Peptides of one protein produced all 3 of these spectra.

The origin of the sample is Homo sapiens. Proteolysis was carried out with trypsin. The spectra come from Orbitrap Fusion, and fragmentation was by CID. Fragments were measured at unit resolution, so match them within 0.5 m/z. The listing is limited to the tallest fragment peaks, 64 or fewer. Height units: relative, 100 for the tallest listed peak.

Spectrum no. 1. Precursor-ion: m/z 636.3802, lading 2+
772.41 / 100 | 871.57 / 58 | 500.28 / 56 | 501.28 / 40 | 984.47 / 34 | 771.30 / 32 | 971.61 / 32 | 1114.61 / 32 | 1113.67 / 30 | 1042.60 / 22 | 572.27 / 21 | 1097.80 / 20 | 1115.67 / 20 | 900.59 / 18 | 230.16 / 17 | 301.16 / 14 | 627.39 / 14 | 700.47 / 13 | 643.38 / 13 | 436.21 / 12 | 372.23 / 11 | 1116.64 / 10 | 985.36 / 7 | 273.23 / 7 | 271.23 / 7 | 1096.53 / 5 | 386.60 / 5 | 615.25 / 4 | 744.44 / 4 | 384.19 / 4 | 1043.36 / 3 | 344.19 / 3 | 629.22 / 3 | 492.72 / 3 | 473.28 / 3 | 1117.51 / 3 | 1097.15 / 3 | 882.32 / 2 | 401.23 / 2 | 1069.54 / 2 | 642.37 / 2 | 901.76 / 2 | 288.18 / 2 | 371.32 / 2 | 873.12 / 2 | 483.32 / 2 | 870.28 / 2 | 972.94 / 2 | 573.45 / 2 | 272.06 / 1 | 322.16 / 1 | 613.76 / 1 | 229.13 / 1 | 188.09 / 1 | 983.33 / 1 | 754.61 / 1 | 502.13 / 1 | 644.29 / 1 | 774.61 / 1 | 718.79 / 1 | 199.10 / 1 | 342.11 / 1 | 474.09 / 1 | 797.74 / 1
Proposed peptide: [+229.1629]-AAEAAEVILR [near certain]
Peak identities:
y3 401.23
y4 500.28
y5 629.22
y6 700.47
y7 771.30
y8 900.59
y9 971.61
b1 301.16
b2 372.23
b4 572.27
b5 643.38
b6 772.41
b7 871.57
b8 984.47
b9 1097.80
y2-NH3 271.23
y3-NH3 384.19
y8-H2O 882.32
a1 273.23
a2 344.19
a3 473.28
a5 615.25
a6 744.44
precursor-H2O++ 627.39
b4 isotope 573.45
b5 isotope 644.29
y8 isotope 901.76
b8 isotope 985.36

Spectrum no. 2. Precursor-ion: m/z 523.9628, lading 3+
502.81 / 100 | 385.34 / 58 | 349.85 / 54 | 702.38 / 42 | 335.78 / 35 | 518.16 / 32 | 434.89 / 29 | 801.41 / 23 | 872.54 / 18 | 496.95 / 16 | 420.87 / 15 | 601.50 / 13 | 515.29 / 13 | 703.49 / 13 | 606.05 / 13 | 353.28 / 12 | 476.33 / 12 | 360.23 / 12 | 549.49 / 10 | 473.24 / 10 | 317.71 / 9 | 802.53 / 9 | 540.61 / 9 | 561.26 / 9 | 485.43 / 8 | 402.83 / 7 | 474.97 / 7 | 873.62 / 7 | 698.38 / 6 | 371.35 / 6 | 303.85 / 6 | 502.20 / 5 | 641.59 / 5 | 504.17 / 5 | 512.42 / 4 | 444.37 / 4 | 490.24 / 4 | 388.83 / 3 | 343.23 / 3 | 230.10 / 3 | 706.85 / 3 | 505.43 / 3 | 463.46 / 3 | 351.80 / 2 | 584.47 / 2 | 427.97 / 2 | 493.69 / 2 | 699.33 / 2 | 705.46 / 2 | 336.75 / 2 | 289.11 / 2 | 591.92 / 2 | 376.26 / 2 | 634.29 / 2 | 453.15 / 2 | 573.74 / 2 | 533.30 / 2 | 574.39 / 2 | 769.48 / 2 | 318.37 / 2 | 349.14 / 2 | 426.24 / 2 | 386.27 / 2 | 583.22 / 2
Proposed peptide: [+229.1629]-LM[+15.9949]AHAVTQLANR [near certain]
Peak identities:
y2 289.11
y3 360.23
y4 473.24
y6 702.38
y6++ 351.80
y7 801.41
y8 872.54
y9++ 505.43
b2 490.24
b3 561.26
b4++ 349.85
b5++ 385.34
b6++ 434.89
b7++ 485.43
b8++ 549.49
b9++ 606.05
b10++ 641.59
b7-H2O++ 476.33
precursor-H2O+++ 518.16
y6 isotope 703.49
y7 isotope 802.53
y8 isotope 873.62

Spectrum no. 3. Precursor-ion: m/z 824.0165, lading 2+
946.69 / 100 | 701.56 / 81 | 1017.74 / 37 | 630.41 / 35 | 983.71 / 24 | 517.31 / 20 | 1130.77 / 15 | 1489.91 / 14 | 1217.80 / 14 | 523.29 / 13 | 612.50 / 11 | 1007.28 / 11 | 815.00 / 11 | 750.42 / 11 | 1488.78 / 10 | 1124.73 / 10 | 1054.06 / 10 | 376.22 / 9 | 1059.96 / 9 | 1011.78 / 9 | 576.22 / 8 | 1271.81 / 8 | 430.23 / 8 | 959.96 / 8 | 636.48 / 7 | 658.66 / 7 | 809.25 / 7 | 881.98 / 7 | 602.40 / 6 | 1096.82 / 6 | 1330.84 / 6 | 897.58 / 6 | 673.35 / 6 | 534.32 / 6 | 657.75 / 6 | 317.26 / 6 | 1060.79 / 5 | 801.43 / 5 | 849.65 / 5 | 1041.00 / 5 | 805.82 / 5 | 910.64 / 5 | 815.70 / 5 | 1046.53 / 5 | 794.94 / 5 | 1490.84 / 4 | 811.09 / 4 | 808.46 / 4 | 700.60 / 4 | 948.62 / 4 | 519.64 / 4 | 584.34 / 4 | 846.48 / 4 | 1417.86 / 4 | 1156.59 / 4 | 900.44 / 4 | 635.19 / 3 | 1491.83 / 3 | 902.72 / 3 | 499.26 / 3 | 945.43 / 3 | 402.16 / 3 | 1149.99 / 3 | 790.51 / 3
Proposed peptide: [+229.1629]-SLSLAPVNIFK[+229.1629] [near certain]
Peak identities:
y1 376.22
y2 523.29
y3 636.48
y4 750.42
y5 849.65
y6 946.69
y7 1017.74
y8 1130.77
y9 1217.80
y10 1330.84
b1 317.26
b2 430.23
b3 517.31
b4 630.41
b5 701.56
b7 897.58
b8 1011.78
b9 1124.73
b10 1271.81
b3-H2O 499.26
b4-H2O 612.50
a4 602.40
a8 983.71
a9 1096.82
precursor-H2O++ 815.00

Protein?
T-complex protein 1 subunit beta (CCT2, P78371).

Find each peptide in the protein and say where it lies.
SLSLAPVNIFK (3-13), LMAHAVTQLANR (416-427), AAEAAEVILR (507-516).

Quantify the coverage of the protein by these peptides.
6% coverage, from 33 of 535 residues.